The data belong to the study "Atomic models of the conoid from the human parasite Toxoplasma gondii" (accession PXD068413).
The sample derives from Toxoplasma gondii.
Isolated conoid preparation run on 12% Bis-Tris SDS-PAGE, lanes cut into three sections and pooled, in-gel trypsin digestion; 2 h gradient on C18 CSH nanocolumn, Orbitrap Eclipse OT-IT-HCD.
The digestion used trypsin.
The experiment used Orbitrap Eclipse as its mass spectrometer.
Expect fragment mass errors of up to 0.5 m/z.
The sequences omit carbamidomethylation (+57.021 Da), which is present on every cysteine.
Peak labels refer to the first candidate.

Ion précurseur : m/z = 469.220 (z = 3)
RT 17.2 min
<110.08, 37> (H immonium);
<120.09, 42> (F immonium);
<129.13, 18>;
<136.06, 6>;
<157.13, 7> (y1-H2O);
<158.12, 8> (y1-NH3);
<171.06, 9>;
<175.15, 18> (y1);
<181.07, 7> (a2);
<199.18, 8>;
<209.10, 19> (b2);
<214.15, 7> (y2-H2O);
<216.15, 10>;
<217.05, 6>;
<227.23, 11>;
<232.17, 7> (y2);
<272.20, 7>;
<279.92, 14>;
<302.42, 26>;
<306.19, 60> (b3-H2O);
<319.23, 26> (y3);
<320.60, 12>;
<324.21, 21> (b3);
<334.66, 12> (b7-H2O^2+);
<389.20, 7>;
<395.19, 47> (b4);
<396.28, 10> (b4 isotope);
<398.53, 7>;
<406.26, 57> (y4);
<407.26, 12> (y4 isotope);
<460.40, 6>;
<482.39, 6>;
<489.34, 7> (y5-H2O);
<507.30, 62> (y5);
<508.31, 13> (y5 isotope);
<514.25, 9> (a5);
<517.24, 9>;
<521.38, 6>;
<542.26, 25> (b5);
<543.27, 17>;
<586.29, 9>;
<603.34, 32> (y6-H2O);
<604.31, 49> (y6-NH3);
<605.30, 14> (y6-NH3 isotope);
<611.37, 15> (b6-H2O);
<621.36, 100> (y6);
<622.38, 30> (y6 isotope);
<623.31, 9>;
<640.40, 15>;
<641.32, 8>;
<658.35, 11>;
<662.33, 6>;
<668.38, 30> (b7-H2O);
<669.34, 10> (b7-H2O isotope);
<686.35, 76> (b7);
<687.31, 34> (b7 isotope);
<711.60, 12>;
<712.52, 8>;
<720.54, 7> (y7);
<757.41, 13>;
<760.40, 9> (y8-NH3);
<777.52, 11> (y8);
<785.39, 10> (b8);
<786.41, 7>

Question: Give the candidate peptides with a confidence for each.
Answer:
- HADAFSGVNTSSGR, probability 99%

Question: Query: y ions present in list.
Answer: y1, y2, y3, y4, y5, y6, y7 and y8.